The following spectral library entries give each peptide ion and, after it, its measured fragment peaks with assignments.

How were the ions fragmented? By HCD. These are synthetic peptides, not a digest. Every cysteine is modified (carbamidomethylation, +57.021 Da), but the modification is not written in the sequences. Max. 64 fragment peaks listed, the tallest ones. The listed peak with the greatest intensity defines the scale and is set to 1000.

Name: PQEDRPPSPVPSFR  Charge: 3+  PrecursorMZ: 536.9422
(112.087 : 64) <immonium R-NH3>
(115.087 : 304)
(120.081 : 93) <immonium F>
(129.103 : 71)
(158.092 : 56) <y1-NH3>
(169.134 : 70) <PV-CO internal>
(175.119 : 288) <y1>
(185.092 : 58) <PS internal>
(187.144 : 41)
(197.128 : 36) <PV internal>
(198.124 : 140) <a2>
(226.119 : 215) <b2>
(253.640 : 67) <y4++>
(255.109 : 83)
(272.135 : 38) <DR internal>
(305.162 : 83) <y2-NH3>
(314.150 : 40)
(322.187 : 37) <y2>
(349.188 : 35)
(362.174 : 61) <b6++>
(401.178 : 142) <EDR internal>
(409.219 : 58) <y3>
(445.211 : 44) <b8-H2O++>
(445.708 : 52) <b8-NH3++>
(446.244 : 39)
(454.217 : 85) <b8++>
(478.266 : 38) <PPSPV internal>
(489.246 : 256) <y4-NH3>
(492.269 : 188) <y9++>
(498.589 : 52)
(506.273 : 688) <y4>
(512.211 : 126)
(515.983 : 77)
(529.237 : 110) <QEDR internal>
(531.267 : 74) <parent-NH3+++>
(561.316 : 34) <y10-H2O++>
(561.809 : 73) <y10-NH3++>
(570.320 : 455) <y10++>
(605.342 : 49) <y5>
(609.259 : 40) <b5-NH3>
(626.289 : 40) <b5>
(627.833 : 299) <y11++>
(682.314 : 39)
(683.347 : 117) <y12-H2O++>
(692.354 : 675) <y12++>
(702.394 : 281) <y6>
(738.867 : 93)
(747.379 : 228) <y13-H2O++>
(747.873 : 662) <y13-NH3++>
(756.384 : 1000) <y13++>
(789.426 : 72) <y7>
(793.348 : 71)
(810.375 : 44)
(850.439 : 65)
(878.434 : 71)
(886.479 : 139) <y8>
(889.415 : 52) <b8-H2O>
(907.428 : 59) <b8>
(961.478 : 44)
(966.511 : 41) <y9-NH3>
(978.501 : 77)
(983.531 : 456) <y9>
(989.473 : 49)
(1006.496 : 74)
Chance of being right: 99%

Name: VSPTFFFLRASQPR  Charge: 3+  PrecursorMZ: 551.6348
(110.071 : 104)
(120.081 : 563) <immonium F>
(129.102 : 375)
(130.086 : 71)
(133.043 : 47)
(136.076 : 144)
(143.118 : 62)
(147.113 : 125)
(156.077 : 112)
(159.092 : 129)
(159.113 : 191) <a2>
(171.113 : 198) <PT-CO internal>
(173.128 : 48)
(175.119 : 214) <y1>
(181.097 : 85) <PT-H2O internal>
(183.150 : 78)
(185.091 : 45) <SP internal>
(185.164 : 57)
(187.108 : 128) <b2>
(187.144 : 76)
(189.127 : 57)
(199.107 : 95) <PT internal>
(199.180 : 49)
(201.123 : 155)
(211.143 : 51)
(221.128 : 64) <TF-CO internal>
(229.118 : 58)
(233.165 : 188) <FL-CO internal>
(235.107 : 66)
(240.134 : 46)
(248.161 : 58)
(249.124 : 52) <TF internal>
(255.145 : 120) <y2-NH3>
(260.197 : 46)
(261.159 : 50) <FL internal>
(267.149 : 81)
(272.171 : 72) <y2>
(328.166 : 53)
(345.178 : 70)
(463.250 : 46)
(487.267 : 55) <y4>
(487.782 : 86) <y8++>
(558.298 : 114) <y5>
(561.315 : 292) <y9++>
(634.849 : 694) <y10++>
(663.354 : 74)
(676.361 : 130) <y11-H2O++>
(684.397 : 47)
(685.373 : 1000) <y11++>
(690.360 : 127)
(697.375 : 91) <y6-NH3>
(724.897 : 45) <y12-H2O++>
(725.394 : 74) <y12-H2O++ 13C>
(733.899 : 564) <y12++>
(777.415 : 161) <y13++>
(810.462 : 89) <y7-NH3>
(842.366 : 57)
(862.444 : 95)
(863.447 : 104)
(918.571 : 52)
(957.527 : 131) <y8-NH3>
(991.551 : 54)
(1104.597 : 99) <y9-NH3>
(1251.652 : 53)
Chance of being right: 99%